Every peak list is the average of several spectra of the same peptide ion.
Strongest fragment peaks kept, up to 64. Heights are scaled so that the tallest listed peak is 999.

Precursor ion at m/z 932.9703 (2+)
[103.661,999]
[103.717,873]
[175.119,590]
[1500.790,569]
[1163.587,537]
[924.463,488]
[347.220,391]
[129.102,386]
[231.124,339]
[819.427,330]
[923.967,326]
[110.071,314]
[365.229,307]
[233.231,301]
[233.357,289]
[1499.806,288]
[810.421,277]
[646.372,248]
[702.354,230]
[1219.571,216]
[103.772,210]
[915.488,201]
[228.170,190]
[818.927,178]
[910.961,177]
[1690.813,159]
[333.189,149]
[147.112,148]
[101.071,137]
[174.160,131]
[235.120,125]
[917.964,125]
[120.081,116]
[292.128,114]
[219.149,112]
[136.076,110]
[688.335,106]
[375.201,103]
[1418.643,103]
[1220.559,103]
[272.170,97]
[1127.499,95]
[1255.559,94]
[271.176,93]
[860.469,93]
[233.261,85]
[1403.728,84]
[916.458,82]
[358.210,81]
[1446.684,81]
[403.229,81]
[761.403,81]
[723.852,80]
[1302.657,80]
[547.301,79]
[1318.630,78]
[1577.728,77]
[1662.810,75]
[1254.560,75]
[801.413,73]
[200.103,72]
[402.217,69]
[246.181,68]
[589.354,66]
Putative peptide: SATSAQRPYQEVGAMIR
Estimated confidence: 0.90
Elemental formula: C78H129N25O26S; Intensity explained: 35%; Protein match: Uxu operon transcriptional regulator (uxuR, P39161); Position in protein: 3-19; Stretches of unproven order: S1-R7, P8-E11
Peak annotations: {"101.071": "immonium Q", "136.076": "immonium Y", "175.119": "y1", "271.176": "y2-NH3", "402.217": "y3-NH3", "547.301": "y5", "646.372": "y6", "688.335": "b13(2+)", "702.354": "b7", "723.852": "b14(2+)", "923.967": "precursor-H2O(2+)", "924.463": "precursor-NH3(2+)", "1163.587": "y10", "1219.571": "b11", "1220.559": "b11 M+1", "1302.657": "y11-NH3", "1318.630": "b12", "1446.684": "b14", "1500.790": "y13-H2O", "1577.728": "b15", "1662.810": "a16", "1690.813": "b16"}

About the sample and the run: Sample organism: Escherichia coli. The spectra were recorded with HCD fragmentation.